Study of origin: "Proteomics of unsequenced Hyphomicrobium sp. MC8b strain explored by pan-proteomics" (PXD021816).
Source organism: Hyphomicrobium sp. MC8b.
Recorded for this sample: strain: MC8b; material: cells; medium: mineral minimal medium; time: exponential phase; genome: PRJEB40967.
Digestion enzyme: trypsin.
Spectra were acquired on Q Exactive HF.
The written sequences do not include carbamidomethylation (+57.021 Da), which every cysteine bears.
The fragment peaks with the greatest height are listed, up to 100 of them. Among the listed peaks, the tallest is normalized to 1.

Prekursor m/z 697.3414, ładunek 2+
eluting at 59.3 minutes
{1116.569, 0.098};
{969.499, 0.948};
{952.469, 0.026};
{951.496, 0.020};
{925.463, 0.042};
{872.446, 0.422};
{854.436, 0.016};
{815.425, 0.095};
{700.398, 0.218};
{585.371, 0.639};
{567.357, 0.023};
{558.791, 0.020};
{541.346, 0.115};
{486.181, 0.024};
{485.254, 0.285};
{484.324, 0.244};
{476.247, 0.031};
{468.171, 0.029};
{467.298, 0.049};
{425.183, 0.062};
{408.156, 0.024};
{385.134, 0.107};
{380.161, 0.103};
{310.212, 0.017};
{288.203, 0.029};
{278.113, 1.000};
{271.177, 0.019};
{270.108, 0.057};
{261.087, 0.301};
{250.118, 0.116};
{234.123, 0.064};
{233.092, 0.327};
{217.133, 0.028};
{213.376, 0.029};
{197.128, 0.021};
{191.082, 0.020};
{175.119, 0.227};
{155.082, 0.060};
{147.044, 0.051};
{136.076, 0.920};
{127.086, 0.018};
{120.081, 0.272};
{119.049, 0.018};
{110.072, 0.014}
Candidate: YNFPGDDTPVIR [99%]
PTMs: none | Monoisotopic mass: 1392.6674 Da | Precursor error: +0.6 ppm | Share of listed intensity explained: 88% | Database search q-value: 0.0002 | Measured neutral mass: 1392.668 Da | Order not shown by the fragments: Y1-N2, P9-V10
Identified fragments: 175.119 = y1 | 288.203 = y2 | 484.324 = y4 | 585.371 = y5 | 700.398 = y6 | 815.425 = y7 | 872.446 = y8 | 969.499 = y9 | 485.254 = y9 2+ | 1116.569 = y10 | 558.791 = y10 2+ | 278.113 = b2 | 425.183 = b3 | 271.177 = y2-NH3 | 467.298 = y4-NH3 | 567.357 = y5-H2O | 854.436 = y8-H2O | 951.496 = y9-H2O | 952.469 = y9-NH3 | 476.247 = y9-H2O 2+ | 261.087 = b2-NH3 | 408.156 = b3-NH3 | 250.118 = a2 | 127.086 = internal PG-CO | 155.082 = internal PG | 197.128 = internal PV | 270.108 = internal PGD | 310.212 = internal PVI | 385.134 = internal PGDD | 486.181 = internal PGDDT | 120.081 = imm(F) | 136.076 = imm(Y)